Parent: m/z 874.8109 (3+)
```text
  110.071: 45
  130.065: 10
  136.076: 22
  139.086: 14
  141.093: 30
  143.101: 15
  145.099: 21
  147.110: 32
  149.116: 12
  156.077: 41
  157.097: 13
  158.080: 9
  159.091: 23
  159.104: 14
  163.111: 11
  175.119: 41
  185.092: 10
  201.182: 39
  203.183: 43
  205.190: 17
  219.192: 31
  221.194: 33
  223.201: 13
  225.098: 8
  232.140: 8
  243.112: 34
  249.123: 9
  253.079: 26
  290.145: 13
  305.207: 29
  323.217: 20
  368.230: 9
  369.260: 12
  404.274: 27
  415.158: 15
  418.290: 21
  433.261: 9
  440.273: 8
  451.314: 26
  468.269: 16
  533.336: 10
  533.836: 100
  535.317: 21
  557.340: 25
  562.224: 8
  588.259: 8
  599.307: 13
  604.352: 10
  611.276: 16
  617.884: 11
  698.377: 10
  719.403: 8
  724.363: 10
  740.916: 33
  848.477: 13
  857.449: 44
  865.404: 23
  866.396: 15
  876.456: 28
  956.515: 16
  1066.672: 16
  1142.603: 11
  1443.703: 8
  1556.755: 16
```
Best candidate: [iTRAQ8plex]-K[iTRAQ8plex]TLDPAMDWVGGADTAPLR
Certainty: highly likely
Modifications: an iTRAQ 8-plex tag on the N-terminus and an iTRAQ 8-plex tag on K1 | Chemical formula: C102[13C]14H188N30[15N]2O34S | Share of listed intensity explained: 27% | Cleavages seen: 8 of 18 | Species: Penaeus vannamei | Observed mass: 2621.411 Da
Peak labels:
| m/z | ion |
|---|---|
| 159.09 | W immonium |
| 175.12 | y1 |
| 368.23 | y3-NH3 |
| 369.26 | b1 2+ |
| 533.84 | b4 2+ |
| 557.34 | y5 |
| 617.88 | b6 2+ |
| 740.92 | b8 2+ |
| 857.45 | y9 |
| 956.52 | y10 |
| 1066.67 | b4 |
| 1142.60 | y11 |
| 1556.76 | y15 |

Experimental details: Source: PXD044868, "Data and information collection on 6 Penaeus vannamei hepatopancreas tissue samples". organism=Penaeus vannamei. Conditions of this sample: material: hepatopancreas; treatment: white spot syndrome virus infection; time: 12 h post infection. The digestion used trypsin. Spectra were acquired on Q Exactive HF.